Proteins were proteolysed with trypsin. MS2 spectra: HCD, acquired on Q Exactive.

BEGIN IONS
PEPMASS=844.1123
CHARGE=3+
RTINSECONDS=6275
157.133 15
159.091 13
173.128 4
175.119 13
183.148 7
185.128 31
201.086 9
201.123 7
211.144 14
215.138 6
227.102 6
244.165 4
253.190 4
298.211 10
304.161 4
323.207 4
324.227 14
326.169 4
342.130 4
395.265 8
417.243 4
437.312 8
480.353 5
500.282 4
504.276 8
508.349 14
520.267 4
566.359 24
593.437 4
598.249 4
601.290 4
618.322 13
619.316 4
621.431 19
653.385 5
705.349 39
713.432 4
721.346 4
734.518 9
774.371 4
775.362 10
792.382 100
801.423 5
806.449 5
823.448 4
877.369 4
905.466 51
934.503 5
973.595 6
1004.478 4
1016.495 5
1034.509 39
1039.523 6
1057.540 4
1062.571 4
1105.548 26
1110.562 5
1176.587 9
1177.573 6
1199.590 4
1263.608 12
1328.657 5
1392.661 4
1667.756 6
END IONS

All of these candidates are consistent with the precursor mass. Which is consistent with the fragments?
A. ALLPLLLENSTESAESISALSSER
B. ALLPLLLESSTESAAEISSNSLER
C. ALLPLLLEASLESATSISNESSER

Answer: B, ALLPLLLESSTESAAEISSNSLER.

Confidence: 0.99
Fragment matches: 157.133 a2 | 173.128 int(IS-CO) | 175.119 y1 | 183.148 int(LP-CO) | 185.128 b2 | 201.086 int(AE) | 201.123 int(IS) | 211.144 int(LP) | 298.211 b3 | 304.161 y2 | 324.227 int(LLP) | 395.265 b4 | 417.243 y3 | 437.312 int(LLPL) | 480.353 a5 | 504.276 y4 | 508.349 b5 | 593.437 a6 | 601.290 y5-NH3 | 618.322 y5 | 621.431 b6 | 653.385 int(PLLLES) | 705.349 y6 | 734.518 b7 | 774.371 y7-H2O | 775.362 y7-NH3 | 792.382 y7 | 905.466 y8 | 1016.495 y9-H2O | 1034.509 y9 | 1105.548 y10 | 1176.587 y11 | 1263.608 y12 | 1392.661 y13 | 1667.756 y16